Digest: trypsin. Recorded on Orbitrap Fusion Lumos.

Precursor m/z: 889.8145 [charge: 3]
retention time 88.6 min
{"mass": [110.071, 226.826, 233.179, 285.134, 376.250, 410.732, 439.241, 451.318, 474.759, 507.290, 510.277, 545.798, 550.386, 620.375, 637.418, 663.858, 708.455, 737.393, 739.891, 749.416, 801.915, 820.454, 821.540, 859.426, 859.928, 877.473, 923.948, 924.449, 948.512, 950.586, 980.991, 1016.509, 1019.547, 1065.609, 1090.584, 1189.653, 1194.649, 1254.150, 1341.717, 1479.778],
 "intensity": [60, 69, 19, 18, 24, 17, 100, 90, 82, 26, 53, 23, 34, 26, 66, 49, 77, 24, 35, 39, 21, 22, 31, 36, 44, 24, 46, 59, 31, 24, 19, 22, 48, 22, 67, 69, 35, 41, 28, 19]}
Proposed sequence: [+304.2071]-AMIEAGAAAVHFEDQ[+0.9840]LASVK[+304.2071]
Estimated probability: 99%
Other candidates: nothing close
Elemental formula: C106[13C]14H193N25[15N]4O36S | Monoisotopic mass: 2666.4235 Da | Mass error: -0.7 ppm | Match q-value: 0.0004 | Order not shown by the fragments: none
Fragment ions: imm(H) 110.071 | int. HF 285.134 | b1 376.250 | y1 451.318 | b2 507.290 | y2 550.386 | b3 620.375 | y3 637.418 | b11²⁺ 663.858 | y4 708.455 | b12²⁺ 737.393 | y10²⁺ 739.891 | b4 749.416 | b13²⁺ 801.915 | b5 820.454 | y5 821.540 | b14²⁺ 859.426 | b14²⁺ M+1 859.928 | b6 877.473 | b15²⁺ 923.948 | b15²⁺ M+1 924.449 | b7 948.512 | y6 950.586 | b8 1019.547 | y7 1065.609 | b9 1090.584 | b10 1189.653 | y8 1194.649 | y9 1341.717